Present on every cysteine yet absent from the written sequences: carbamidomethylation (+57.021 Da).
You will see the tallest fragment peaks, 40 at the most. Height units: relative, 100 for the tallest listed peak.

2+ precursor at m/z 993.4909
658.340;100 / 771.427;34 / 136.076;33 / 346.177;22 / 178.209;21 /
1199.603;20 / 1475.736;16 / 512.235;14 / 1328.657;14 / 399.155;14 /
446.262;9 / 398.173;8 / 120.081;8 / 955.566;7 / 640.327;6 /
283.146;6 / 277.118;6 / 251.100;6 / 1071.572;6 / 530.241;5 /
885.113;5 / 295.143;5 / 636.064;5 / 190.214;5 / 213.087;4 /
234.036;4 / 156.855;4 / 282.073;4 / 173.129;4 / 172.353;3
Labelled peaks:
* 446.26 = y4
* 658.34 = y6 +PD
* 771.43 = y7 +L
* 1199.60 = y11
* 1475.74 = y13 +FE
* 1328.66 = b11
* 640.33 = y6-H2O
* 346.18 = b3-H2O
* 173.13 = a2
* 213.09 = PD internal
* 277.12 = FE internal
* 295.14 = FF internal
* 398.17 = SYF internal
* 399.16 = PDGE internal
* 512.24 = PDGEL internal
* 120.08 = imm F
* 136.08 = imm Y
Peptide candidates: {"ISYFFEEDAILPDGELK": "90%"}
Error: +0.1 ppm
Matched intensity: 80%
From protein: Phytanoyl-CoA dioxygenase domain-containing protein 1 homolog (LOC113507424, A0A7E5WYY6)

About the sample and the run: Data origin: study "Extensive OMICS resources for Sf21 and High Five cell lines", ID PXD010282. Species in the dataset: Spodoptera frugiperda and Trichoplusia ni. Cleaved with trypsin. Charge deconvolution was applied to those fragments whose charge was readable.